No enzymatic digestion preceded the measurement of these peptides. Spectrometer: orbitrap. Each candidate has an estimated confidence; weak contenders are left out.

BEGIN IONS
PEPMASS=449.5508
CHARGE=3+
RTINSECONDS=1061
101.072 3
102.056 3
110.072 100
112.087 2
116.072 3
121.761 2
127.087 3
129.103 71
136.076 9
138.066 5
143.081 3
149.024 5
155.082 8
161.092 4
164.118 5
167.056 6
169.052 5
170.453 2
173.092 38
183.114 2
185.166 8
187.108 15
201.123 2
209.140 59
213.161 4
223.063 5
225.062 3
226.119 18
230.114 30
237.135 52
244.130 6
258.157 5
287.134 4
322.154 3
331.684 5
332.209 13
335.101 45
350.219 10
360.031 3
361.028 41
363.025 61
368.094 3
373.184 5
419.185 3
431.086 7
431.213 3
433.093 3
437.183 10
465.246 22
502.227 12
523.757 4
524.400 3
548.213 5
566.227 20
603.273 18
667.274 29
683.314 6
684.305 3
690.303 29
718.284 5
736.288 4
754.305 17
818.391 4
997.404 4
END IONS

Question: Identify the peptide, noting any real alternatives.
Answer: HVIDKSTEDRM(+15.99)
Estimated confidence: high, 99%

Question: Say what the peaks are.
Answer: 102.06 [immonium E]; 110.07 [immonium H]; 112.09 [immonium R-NH3]; 209.14 [a2]; 237.14 [b2]; 258.16 [y2-CH4SO]; 322.15 [y2]; 331.68 [b6-H2O 2+]; 332.21 [b3-H2O]; 350.22 [b3]; 373.18 [y3-CH4SO]; 437.18 [y3]; 465.25 [b4]; 502.23 [y4-CH4SO]; 548.21 [y4-H2O]; 566.23 [y4]; 603.27 [y5-CH4SO]; 667.27 [y5]; 690.30 [y6-CH4SO]; 736.29 [y6-H2O]; 754.31 [y6]

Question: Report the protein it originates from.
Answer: ER degradation-enhancing alpha-mannosidase-like protein 1 (EDEM1, Q92611), residues 536 to 546.

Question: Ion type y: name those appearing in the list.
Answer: y2, y3, y4, y5 and y6.